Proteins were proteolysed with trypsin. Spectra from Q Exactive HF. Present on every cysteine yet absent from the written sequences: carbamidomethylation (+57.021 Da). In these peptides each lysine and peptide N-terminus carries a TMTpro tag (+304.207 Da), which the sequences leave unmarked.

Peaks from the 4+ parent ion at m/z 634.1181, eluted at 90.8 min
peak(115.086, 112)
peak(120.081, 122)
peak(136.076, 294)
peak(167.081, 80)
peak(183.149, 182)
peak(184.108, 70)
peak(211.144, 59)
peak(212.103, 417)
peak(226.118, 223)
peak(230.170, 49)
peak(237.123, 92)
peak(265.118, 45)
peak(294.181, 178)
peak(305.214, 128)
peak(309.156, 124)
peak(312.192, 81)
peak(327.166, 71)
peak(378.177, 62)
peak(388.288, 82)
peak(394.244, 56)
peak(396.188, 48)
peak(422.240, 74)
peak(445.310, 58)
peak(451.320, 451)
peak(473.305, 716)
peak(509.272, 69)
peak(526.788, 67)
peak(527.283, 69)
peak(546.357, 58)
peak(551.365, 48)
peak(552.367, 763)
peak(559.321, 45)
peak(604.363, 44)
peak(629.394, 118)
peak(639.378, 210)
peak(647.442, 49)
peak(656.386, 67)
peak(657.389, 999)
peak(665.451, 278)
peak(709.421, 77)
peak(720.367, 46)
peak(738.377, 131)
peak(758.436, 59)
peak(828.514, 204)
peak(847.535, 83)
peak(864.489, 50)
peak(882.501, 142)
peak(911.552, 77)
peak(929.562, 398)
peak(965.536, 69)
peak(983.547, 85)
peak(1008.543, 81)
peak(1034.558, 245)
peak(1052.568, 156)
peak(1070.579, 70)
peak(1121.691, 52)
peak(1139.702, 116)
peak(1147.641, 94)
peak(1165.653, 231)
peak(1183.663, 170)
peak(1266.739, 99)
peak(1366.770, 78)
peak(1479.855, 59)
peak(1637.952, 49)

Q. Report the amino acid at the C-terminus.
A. Lysine, K.

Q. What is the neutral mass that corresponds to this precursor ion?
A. 2532.443 Da = 4 × (m/z − 1.00728).

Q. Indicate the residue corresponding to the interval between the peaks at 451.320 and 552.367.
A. Spacing 101.047 -> threonine (T), residue mass 101.048.

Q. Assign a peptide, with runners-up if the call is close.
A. PAPSPQTSIPNPITYLTK
Confidence: 99%
Lower-ranked matches: none found

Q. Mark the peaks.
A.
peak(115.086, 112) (?)
peak(120.081, 122) (?)
peak(136.076, 294) (imm. Y)
peak(167.081, 80) (?)
peak(183.149, 182) (int(IP-CO))
peak(184.108, 70) (int(PN-CO))
peak(211.144, 59) (int(IP))
peak(212.103, 417) (int(PN))
peak(226.118, 223) (int(PQ))
peak(230.170, 49) (?)
peak(237.123, 92) (int(TY-CO))
peak(265.118, 45) (int(TY))
peak(294.181, 178) (int(PIT-H2O))
peak(305.214, 128) (intact tag)
peak(309.156, 124) (int(PNP))
peak(312.192, 81) (int(PIT))
peak(327.166, 71) (int(PQT))
peak(378.177, 62) (?)
peak(388.288, 82) (?)
peak(394.244, 56) (?)
peak(396.188, 48) (?)
peak(422.240, 74) (int(IPNP))
peak(445.310, 58) (a2)
peak(451.320, 451) (y1)
peak(473.305, 716) (b2)
peak(509.272, 69) (?)
peak(526.788, 67) (?)
peak(527.283, 69) (int(PQTSI))
peak(546.357, 58) (?)
peak(551.365, 48) (?)
peak(552.367, 763) (y2)
peak(559.321, 45) (?)
peak(604.363, 44) (?)
peak(629.394, 118) (a4)
peak(639.378, 210) (b4-H2O)
peak(647.442, 49) (y3-H2O)
peak(656.386, 67) (?)
peak(657.389, 999) (b4)
peak(665.451, 278) (y3)
peak(709.421, 77) (?)
peak(720.367, 46) (?)
peak(738.377, 131) (?)
peak(758.436, 59) (?)
peak(828.514, 204) (y4)
peak(847.535, 83) (?)
peak(864.489, 50) (b6-H2O)
peak(882.501, 142) (b6)
peak(911.552, 77) (y5-H2O)
peak(929.562, 398) (y5)
peak(965.536, 69) (b7-H2O)
peak(983.547, 85) (b7)
peak(1008.543, 81) (?)
peak(1034.558, 245) (?)
peak(1052.568, 156) (b8-H2O)
peak(1070.579, 70) (b8)
peak(1121.691, 52) (y7-H2O)
peak(1139.702, 116) (y7)
peak(1147.641, 94) (?)
peak(1165.653, 231) (b9-H2O)
peak(1183.663, 170) (b9)
peak(1266.739, 99) (?)
peak(1366.770, 78) (?)
peak(1479.855, 59) (?)
peak(1637.952, 49) (?)